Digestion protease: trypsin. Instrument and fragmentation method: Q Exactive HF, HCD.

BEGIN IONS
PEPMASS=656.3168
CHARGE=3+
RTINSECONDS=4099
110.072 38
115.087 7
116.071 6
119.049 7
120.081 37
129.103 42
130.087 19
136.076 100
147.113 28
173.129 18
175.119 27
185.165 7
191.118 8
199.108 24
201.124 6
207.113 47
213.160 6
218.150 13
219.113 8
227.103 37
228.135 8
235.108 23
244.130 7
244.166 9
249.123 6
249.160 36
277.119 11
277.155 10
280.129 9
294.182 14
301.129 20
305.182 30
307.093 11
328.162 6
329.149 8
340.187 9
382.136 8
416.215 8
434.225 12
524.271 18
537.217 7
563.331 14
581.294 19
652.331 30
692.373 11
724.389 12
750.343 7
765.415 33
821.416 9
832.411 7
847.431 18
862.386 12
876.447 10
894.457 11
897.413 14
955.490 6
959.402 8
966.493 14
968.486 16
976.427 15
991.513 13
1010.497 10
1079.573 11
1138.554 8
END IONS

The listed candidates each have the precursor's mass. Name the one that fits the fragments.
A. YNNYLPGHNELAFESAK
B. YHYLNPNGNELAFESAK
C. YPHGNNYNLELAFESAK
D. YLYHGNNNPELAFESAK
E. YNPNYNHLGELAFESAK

Answer: D

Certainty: very high
Ion assignments: 147.113: y1 | 218.150: y2 | 305.182: y3 | 434.225: y4 | 581.294: y5 | 652.331: y6 | 765.415: y7 | 894.457: y8 | 991.513: y9 | 277.155: b2 | 862.386: b7 | 976.427: b8 | 129.103: y1-H2O | 130.087: y1-NH3 | 201.124: y2-NH3 | 416.215: y4-H2O | 876.447: y8-H2O | 959.402: b8-NH3 | 249.160: a2 | 191.118: int(AF-CO) | 199.108: int(PE-CO) | 219.113: int(AF) | 227.103: int(PE) | 249.123: int(FE-CO) | 277.119: int(FE) | 301.129: int(YH) | 340.187: int(PEL) | 110.072: immonium H | 120.081: immonium F | 136.076: immonium Y